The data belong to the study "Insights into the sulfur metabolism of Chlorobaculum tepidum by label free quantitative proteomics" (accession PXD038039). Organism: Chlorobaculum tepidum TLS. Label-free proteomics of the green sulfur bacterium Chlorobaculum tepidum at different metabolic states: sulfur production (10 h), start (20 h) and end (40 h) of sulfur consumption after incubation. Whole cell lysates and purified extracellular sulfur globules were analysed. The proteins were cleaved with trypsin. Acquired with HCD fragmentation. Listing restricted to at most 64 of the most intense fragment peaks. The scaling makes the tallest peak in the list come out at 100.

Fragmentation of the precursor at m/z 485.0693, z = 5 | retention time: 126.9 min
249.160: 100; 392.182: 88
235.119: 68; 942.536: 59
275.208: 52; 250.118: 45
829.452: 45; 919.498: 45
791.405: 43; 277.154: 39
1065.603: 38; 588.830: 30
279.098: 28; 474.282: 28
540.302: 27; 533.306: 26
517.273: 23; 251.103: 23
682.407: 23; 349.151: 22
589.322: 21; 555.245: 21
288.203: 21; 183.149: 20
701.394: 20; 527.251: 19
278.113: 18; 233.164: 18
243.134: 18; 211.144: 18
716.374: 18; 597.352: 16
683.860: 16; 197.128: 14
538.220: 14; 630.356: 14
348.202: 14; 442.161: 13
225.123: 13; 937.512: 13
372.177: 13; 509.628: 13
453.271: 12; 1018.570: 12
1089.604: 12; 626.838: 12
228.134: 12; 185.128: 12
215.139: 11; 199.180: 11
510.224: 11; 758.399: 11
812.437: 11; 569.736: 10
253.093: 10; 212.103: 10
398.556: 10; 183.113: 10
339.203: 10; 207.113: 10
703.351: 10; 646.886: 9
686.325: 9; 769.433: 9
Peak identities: y2 at 275.208, y9 at 1065.603, y9++ at 533.306, y10++ at 597.352, y11++ at 646.886, y12++ at 682.407, y13+++ at 509.628, b2 at 277.154, b3 at 392.182, b4 at 555.245, b18+++ at 716.374, a2 at 249.160, a4 at 527.251, int NYA at 349.151, int YDY at 442.161
Candidates:
* LYDYLINYAVKPERPVPDKK [highly likely, 90%]
Modifications: none; Chemical formula: C114H177N27O31; Error: -0.1 ppm; Cleavages seen: 9 of 19; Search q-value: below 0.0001; Order taken from the database: L1-Y2, L5-N7, P12-D18